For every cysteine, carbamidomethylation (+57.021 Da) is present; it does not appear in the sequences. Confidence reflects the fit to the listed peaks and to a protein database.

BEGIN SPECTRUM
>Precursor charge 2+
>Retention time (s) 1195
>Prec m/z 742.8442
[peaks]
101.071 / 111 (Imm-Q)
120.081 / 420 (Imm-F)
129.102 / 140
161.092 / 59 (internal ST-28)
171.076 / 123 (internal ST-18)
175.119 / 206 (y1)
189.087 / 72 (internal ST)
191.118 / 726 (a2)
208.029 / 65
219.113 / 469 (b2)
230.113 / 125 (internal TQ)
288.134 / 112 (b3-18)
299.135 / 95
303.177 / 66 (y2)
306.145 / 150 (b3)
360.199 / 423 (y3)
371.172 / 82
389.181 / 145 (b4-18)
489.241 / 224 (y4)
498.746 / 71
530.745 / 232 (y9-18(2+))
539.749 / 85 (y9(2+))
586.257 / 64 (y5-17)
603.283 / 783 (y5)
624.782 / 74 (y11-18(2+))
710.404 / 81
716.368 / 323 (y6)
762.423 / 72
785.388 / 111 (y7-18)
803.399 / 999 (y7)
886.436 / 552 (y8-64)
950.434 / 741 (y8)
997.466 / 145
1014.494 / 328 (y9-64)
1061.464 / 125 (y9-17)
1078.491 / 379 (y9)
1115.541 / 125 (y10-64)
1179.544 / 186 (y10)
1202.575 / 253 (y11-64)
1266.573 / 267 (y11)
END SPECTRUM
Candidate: AFSTQM[Oxidation]SINEGQR, high
Elemental formula: C60H97N19O23S
Calculated mass: 1483.6725 Da
Share of listed intensity explained: 92%

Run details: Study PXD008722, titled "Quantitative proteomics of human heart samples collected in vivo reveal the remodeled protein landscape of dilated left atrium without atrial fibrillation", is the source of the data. Species sampled: Homo sapiens. Tissue homogenized, TCA precipitated, reduced/alkylated, Lys-C/trypsin in-solution digest, C18 SepPak desalting, high-pH reversed-phase prefractionation into 12 fractions; nano-LC C18 1 h gradient, Q Exactive HF, positive ESI, data-dependent Top12 HCD. Sample details: material: right atrium biopsy; clinical group: mitral valve regurgitation; fraction: 9. The proteins underwent trypsin digestion. The fragmentation method was HCD.